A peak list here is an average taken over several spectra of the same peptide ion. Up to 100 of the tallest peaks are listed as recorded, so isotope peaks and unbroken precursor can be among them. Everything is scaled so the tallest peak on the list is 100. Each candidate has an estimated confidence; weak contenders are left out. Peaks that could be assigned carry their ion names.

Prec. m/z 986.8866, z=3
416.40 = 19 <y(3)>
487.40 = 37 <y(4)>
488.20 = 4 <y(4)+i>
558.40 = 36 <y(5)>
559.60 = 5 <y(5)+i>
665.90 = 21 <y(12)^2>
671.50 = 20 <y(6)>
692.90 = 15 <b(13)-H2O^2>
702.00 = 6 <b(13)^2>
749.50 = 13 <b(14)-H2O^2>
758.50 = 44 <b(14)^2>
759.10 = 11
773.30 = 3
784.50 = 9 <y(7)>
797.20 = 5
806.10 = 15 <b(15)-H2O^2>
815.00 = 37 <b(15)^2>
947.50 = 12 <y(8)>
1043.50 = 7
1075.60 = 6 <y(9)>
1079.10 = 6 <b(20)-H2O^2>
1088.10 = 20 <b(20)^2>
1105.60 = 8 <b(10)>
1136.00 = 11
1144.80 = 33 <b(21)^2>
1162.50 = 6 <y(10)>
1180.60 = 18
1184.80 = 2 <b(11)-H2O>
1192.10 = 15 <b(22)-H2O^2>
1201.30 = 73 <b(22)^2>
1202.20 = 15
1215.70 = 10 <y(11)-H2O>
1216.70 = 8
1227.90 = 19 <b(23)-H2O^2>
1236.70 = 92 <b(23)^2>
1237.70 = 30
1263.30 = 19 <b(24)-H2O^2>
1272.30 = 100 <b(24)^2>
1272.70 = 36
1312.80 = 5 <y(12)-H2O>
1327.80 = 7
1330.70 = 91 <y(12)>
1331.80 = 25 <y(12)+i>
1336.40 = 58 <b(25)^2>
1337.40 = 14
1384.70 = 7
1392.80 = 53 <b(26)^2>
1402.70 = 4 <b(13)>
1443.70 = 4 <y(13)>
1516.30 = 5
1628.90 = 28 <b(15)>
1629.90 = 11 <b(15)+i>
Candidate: SLVLSYAHFSPSILIPASQYLLAAQLR, 99%
From protein: Fatty acid synthase subunit beta (fas1, Q9UUG0); Residues: 13-39; Organism: Schizosaccharomyces pombe; Order taken from the database: S1-S10, P11-I13, P16-A17

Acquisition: Biological source: Schizosaccharomyces pombe. MS2 fragmentation method: CID. The fragment scans are low resolution (about ±0.5 m/z).